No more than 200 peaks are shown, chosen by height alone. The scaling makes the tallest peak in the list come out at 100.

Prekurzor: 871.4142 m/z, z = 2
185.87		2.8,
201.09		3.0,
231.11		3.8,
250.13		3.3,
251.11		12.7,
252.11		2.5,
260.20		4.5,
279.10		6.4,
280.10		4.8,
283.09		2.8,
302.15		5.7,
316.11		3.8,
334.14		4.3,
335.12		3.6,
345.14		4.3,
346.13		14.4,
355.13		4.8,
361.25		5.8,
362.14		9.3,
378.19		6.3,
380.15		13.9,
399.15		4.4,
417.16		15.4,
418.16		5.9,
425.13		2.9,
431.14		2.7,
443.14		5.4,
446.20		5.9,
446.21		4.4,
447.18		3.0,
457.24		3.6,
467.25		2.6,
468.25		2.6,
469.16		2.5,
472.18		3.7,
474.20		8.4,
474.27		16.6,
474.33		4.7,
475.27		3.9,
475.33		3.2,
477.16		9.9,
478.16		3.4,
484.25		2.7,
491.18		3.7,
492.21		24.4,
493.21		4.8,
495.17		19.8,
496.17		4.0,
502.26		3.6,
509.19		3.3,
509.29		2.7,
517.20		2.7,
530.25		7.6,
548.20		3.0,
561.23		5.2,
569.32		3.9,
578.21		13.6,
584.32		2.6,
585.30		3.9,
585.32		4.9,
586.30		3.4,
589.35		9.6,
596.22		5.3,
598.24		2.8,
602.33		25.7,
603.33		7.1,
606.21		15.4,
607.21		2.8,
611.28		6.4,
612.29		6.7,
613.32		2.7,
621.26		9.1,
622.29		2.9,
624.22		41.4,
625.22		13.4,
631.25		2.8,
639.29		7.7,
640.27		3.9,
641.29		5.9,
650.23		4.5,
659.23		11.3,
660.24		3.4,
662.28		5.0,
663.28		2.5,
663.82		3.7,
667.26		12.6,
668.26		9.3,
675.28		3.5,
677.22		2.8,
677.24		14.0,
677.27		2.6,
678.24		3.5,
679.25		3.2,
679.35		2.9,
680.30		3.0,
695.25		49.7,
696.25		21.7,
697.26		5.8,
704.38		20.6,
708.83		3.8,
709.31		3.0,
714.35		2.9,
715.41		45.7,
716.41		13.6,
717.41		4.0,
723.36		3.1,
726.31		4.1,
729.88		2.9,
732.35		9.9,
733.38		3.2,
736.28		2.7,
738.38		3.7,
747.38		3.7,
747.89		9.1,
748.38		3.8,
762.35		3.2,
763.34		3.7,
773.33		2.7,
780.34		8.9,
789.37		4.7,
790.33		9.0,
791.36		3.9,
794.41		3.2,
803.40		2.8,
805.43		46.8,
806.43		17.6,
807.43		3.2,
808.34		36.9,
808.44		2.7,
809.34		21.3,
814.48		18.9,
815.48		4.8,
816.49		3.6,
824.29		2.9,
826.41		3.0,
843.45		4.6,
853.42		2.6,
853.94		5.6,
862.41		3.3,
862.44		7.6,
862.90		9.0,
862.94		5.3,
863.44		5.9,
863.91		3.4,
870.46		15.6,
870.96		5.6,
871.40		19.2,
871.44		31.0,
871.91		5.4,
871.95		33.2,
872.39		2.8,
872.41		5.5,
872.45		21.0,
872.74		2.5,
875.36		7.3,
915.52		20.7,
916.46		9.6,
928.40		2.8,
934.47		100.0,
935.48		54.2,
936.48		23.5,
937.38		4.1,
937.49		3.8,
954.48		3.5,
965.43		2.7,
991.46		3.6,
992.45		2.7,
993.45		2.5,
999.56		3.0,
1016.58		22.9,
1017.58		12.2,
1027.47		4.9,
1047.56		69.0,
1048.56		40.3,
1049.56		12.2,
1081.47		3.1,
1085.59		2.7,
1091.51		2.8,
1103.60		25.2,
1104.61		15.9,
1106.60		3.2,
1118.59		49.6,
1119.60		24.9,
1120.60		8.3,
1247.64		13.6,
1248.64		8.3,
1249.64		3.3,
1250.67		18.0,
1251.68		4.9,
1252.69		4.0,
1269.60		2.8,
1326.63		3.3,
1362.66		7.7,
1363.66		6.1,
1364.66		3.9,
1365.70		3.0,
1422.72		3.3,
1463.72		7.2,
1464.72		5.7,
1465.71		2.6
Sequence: N(deam)YTDEAIETDDLTIK
Match probability: 0.99
Modified residues: deamidation on N1 | Elemental formula: C74H116N16O32 | Monoisotopic mass: 1740.7942 Da | Cleavages seen: 12 of 14 | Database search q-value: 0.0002 | Species: Homo sapiens | Neutral mass: 1740.814 Da | Order not fixed by the main ion series: N1-Y2, I14-K15
Assigned peaks: y8 at 934.47, y9 at 1047.56, y8 isotope at 935.48, b6 at 695.25, y10 at 1118.59, y7 at 805.43, b5 at 624.22, y9 isotope at 1048.56, b7 at 808.34, y10 isotope at 1119.60, y8 2nd isotope at 936.48, b6 isotope at 696.25, b7 isotope at 809.34, y6 at 704.38, b4 at 495.17, p 2+ at 871.40, y7 isotope at 806.43, internal TDEA at 417.16, b5-H2O at 606.21, b6-H2O at 677.24, b3 at 380.15, y11 at 1247.64, b5 isotope at 625.22, a2 at 251.11, a6 at 667.26, y9 2nd isotope at 1049.56, y13 2+ at 732.35, b4-H2O at 477.16, y5 at 589.35, y8-H2O at 916.46, a6 isotope at 668.26, b3-H2O at 362.14, b7-H2O at 790.33, p-NH3 2+ at 862.90, a7 at 780.34, y10 2nd isotope at 1120.60, y11 isotope at 1248.64, y12 at 1362.66, y13 at 1463.72, b2 at 279.10, y12 isotope at 1363.66, b6 2nd isotope at 697.26, y3 at 361.25, y13 isotope at 1464.72, p 2+ 2nd isotope at 872.41, p 2+ isotope at 871.91, a5 at 596.22, y4 at 474.33, y2 at 260.20, b8 at 937.38, y12 2nd isotope at 1364.66, internal DEA at 316.11, b6-NH3 at 678.24, b4-H2O isotope at 478.16, y11 2nd isotope at 1249.64, p-H2O 2+ at 862.41, internal YTDE at 509.19, y7 2nd isotope at 807.43, y13-H2O 2+ at 723.36, b5-H2O isotope at 607.21

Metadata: The sample is from Homo sapiens. Recorded for this sample: material: cerebral cortex; clinical group: Alzheimer disease; extract: sarkosyl-insoluble fraction. Protein cleavage by trypsin. Analysis was carried out on timsTOF Pro.